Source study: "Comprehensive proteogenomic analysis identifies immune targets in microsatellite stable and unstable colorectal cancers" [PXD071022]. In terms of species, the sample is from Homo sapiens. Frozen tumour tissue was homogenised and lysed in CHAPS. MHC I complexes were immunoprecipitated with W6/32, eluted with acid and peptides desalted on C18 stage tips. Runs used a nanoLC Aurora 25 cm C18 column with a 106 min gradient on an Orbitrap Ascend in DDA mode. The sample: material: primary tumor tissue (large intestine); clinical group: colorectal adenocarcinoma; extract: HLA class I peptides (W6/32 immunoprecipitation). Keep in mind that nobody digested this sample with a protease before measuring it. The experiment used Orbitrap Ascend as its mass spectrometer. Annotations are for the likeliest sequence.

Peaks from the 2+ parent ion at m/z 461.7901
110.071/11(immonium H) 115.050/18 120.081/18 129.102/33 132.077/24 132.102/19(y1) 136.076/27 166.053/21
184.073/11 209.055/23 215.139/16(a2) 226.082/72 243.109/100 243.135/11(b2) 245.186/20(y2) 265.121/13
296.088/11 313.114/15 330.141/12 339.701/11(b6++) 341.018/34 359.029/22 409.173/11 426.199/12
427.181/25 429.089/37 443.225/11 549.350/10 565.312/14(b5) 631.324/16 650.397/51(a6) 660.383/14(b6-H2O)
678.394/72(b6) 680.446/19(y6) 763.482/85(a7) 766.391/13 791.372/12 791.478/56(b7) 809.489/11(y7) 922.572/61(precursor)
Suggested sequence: LEKHGIIL
Certainty: 99%
PTMs: none; Molecular formula: C43H75N11O11; Calculated monoisotopic mass: 921.5648 Da; Backbone bonds with an ion: 5 of 7; Taxon: Homo sapiens